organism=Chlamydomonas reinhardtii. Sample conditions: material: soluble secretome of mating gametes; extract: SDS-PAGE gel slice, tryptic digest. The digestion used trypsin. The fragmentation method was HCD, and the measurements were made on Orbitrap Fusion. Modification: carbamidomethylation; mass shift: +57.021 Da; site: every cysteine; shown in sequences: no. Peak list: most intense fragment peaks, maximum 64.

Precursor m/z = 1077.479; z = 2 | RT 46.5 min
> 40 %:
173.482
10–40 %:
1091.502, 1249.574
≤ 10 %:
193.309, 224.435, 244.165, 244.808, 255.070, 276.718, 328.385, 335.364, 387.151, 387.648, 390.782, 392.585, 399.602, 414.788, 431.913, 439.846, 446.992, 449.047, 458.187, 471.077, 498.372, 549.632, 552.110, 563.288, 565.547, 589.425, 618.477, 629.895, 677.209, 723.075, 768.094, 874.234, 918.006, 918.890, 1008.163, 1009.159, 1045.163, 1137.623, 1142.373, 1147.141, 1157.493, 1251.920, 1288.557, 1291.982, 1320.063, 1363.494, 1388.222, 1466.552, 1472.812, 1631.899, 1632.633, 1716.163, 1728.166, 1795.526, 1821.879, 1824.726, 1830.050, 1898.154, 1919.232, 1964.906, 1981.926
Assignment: [Acetyl]-ASEGASSSSVASPSESGGM[Oxidation]SVPK
Posterior probability: 60%
Peak identities: 244.165 = y2 | 387.151 = b4 | 458.187 = b5 | 1091.502 = y11 | 1249.574 = y13